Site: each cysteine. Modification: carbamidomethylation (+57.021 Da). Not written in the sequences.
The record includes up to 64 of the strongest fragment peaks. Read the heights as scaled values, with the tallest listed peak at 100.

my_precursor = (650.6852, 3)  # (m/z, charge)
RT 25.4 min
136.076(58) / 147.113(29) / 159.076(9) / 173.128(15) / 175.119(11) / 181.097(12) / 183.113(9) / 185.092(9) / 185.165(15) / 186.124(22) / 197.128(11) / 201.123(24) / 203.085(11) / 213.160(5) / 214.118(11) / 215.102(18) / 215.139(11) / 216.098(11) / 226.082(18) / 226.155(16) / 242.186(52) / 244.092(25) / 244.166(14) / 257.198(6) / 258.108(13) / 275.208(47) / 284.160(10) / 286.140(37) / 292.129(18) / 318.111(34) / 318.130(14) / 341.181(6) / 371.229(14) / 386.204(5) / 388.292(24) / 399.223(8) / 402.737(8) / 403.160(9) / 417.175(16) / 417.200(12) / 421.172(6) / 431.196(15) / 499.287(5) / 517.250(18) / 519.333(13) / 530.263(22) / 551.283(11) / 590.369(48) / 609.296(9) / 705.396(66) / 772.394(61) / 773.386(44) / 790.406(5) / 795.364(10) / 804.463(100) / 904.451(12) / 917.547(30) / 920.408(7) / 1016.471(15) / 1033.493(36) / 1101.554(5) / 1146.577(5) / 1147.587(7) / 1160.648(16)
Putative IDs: {"LKEQYQNEIVDAMIKK": 0.99}
Calculated mass: 1949.0292 Da
Error: +2.3 ppm
Matched intensity: 75%
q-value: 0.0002
Neutral mass: 1949.034 Da
Order taken from the database: L1-K2, Y5-Q6
Explained peaks:
136.076(58) = imm. Y / 147.113(29) = y(1) / 159.076(9) = n/a / 173.128(15) = n/a / 175.119(11) = n/a / 181.097(12) = n/a / 183.113(9) = n/a / 185.092(9) = n/a / 185.165(15) = internal-IV-CO / 186.124(22) = n/a / 197.128(11) = n/a / 201.123(24) = n/a / 203.085(11) = internal-AM / 213.160(5) = internal-IV / 214.118(11) = n/a / 215.102(18) = internal-VD / 215.139(11) = n/a / 216.098(11) = internal-NE-CO / 226.082(18) = internal-NE-H2O / 226.155(16) = n/a / 242.186(52) = b(2) / 244.092(25) = internal-NE / 244.166(14) = n/a / 257.198(6) = y(2)-H2O / 258.108(13) = internal-EQ / 275.208(47) = y(2) / 284.160(10) = n/a / 286.140(37) = internal-VDA / 292.129(18) = internal-QY / 318.111(34) = internal-DAM / 318.130(14) = n/a / 341.181(6) = n/a / 371.229(14) = b(3) / 386.204(5) = internal-KEQ / 388.292(24) = y(3) / 399.223(8) = internal-IVDA / 402.737(8) = y(7)++ / 403.160(9) = internal-EQY-H2O / 417.175(16) = n/a / 417.200(12) = n/a / 421.172(6) = internal-EQY / 431.196(15) = internal-DAMI / 499.287(5) = b(4) / 517.250(18) = b(8)++ / 519.333(13) = y(4) / 530.263(22) = n/a / 551.283(11) = n/a / 590.369(48) = y(5) / 609.296(9) = n/a / 705.396(66) = y(6) / 772.394(61) = b(6)-H2O / 773.386(44) = b(6)-NH3 / 790.406(5) = b(6) / 795.364(10) = n/a / 804.463(100) = y(7) / 904.451(12) = b(7) / 917.547(30) = y(8) / 920.408(7) = n/a / 1016.471(15) = b(8)-NH3 / 1033.493(36) = b(8) / 1101.554(5) = n/a / 1146.577(5) = b(9) / 1147.587(7) = b(9) iso1 / 1160.648(16) = n/a

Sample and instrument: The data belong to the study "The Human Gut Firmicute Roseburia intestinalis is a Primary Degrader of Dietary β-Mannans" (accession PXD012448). Sampled organism(s): Roseburia intestinalis L1-82. Experimental condition: strain: L1-82; genome: PRJNA30005; medium: YCFA with 0.5% acetylated galactoglucomannan; time: mid-exponential phase. The digest was prepared with trypsin. Fragmentation by HCD; spectra measured on Q Exactive.